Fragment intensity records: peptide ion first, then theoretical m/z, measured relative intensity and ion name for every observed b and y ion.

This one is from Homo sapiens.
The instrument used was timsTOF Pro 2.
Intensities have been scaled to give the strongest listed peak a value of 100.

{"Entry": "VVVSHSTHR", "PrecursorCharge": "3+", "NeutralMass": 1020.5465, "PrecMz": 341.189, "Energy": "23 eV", "mz": [305.171, 312.178, 319.162, 362.678, 412.212, 413.226, 461.746, 500.258, 522.303, 637.316, 710.383, 724.349, 823.417], "intensity": [25, 31, 43, 42, 60, 32, 100, 32, 39, 32, 15, 63, 7], "ion": ["b6 2+", "y2", "y5 2+", "y6 2+", "y7 2+", "y3", "y8 2+", "y4", "b5", "y5", "b7", "y6", "y7"]}

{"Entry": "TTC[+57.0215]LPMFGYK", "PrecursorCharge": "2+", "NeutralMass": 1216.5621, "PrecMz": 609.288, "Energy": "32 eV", "mz": [310.176, 363.133, 367.198, 514.266, 573.270, 645.307, 742.359, 851.379, 855.443, 1015.474, 1116.522], "intensity": [26, 40, 42, 26, 26, 40, 100, 24, 88, 28, 12], "ion": ["y2", "b3", "y3", "y4", "b5", "y5", "y6", "b7", "y7", "y8", "y9"]}

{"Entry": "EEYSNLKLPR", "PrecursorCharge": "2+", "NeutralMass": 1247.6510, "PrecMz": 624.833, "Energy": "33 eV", "mz": [259.092, 272.172, 385.256, 422.156, 513.351, 626.435, 736.315, 740.478, 827.510, 977.494, 990.573], "intensity": [42, 25, 45, 31, 100, 20, 72, 18, 47, 9, 9], "ion": ["b2", "y2", "y3", "b3", "y4", "y5", "b6", "y6", "y7", "b8", "y8"]}

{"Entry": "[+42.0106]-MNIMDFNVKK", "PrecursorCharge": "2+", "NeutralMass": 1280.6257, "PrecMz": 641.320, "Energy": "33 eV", "mz": [288.101, 488.319, 635.388, 750.414, 881.455, 994.539, 1108.582], "intensity": [100, 63, 42, 33, 12, 11, 69], "ion": ["b2", "y4", "y5", "y6", "y7", "y8", "y9"]}

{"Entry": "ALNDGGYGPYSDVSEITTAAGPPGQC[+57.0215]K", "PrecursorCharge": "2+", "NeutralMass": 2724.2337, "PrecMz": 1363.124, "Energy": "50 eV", "mz": [589.276, 686.329, 691.305, 743.350, 814.388, 885.425, 986.472, 1008.442, 1087.520, 1210.501, 1416.679], "intensity": [44, 71, 59, 42, 79, 100, 17, 58, 33, 15, 36], "ion": ["y5", "y6", "b7", "y7", "y8", "y9", "y10", "b10", "y11", "b12", "y14"]}

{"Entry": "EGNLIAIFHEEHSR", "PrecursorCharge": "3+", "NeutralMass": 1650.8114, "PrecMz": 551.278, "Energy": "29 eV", "mz": [301.114, 397.681, 399.210, 471.215, 527.757, 528.253, 563.275, 619.817, 657.295, 676.359, 794.354, 941.422, 1054.506, 1125.544], "intensity": [35, 50, 67, 97, 61, 53, 80, 76, 100, 22, 9, 39, 23, 26], "ion": ["b3", "y6 2+", "y3", "y7 2+", "y8 2+", "y4", "y9 2+", "y10 2+", "y5", "y11 2+", "y6", "y7", "y8", "y9"]}

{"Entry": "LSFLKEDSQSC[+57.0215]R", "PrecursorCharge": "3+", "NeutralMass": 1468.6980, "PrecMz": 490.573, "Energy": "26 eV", "mz": [348.192, 422.182, 505.222, 550.240, 561.764, 635.298, 637.272, 678.814, 752.299, 881.342, 1009.437, 1122.521], "intensity": [27, 40, 22, 100, 46, 28, 67, 73, 32, 37, 9, 10], "ion": ["b3", "y3", "y8 2+", "y4", "y9 2+", "y10 2+", "y5", "y11 2+", "y6", "y7", "y8", "y9"]}

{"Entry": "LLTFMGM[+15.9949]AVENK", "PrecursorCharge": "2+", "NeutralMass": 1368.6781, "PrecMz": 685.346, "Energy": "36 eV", "mz": [261.156, 328.223, 390.198, 489.267, 560.304, 707.339, 764.361, 881.426, 895.401, 1042.470, 1143.517], "intensity": [35, 46, 69, 65, 89, 37, 100, 34, 97, 71, 34], "ion": ["y2", "b3", "y3", "y4", "y5", "y6", "y7", "b8", "y8", "y9", "y10"]}